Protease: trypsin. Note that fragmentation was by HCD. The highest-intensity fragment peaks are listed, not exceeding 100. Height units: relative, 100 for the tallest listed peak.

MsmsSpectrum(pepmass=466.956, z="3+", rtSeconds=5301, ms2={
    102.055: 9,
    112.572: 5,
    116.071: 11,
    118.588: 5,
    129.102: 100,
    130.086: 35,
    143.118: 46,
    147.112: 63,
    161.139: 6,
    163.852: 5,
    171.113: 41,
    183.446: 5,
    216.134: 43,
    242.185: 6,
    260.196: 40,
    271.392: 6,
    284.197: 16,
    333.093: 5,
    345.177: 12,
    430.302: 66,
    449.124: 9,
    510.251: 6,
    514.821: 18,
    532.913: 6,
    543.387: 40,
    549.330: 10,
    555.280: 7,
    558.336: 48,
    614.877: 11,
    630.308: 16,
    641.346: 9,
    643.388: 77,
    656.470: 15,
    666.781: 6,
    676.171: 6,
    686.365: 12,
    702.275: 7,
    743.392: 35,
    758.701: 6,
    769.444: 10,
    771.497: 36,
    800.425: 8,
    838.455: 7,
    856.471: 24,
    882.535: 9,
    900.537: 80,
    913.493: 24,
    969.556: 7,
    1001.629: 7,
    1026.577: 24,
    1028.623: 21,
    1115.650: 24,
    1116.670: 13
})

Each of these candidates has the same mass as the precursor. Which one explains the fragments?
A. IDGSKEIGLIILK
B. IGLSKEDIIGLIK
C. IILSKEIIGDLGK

B
b and y ion matches: 9 for A, 18 for B and 2 for C.

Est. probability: 0.99
Matched peaks: 129.102 is y1-H2O+ | 900.537 is y8+ | 643.388 is y12++ | 430.302 is y4+ | 147.112 is y1+ | 558.336 is y10++ | 143.118 is a2+ | 216.134 is SK internal | 171.113 is b2+ | 543.387 is y5+ | 260.196 is y2+ | 771.497 is y7+ | 743.392 is b7+ | 130.086 is y1-NH3+ | 856.471 is b8+ | 1026.577 is b10+ | 1028.623 is y9+ | 514.821 is y9++ | 284.197 is b3+ | 656.470 is y6+ | 345.177 is SKE internal | 614.877 is y11++ | 549.330 is y10-H2O++ | 882.535 is y8-H2O+ | 102.055 is imm(E) | 969.556 is b9+ | 242.185 is y2-H2O+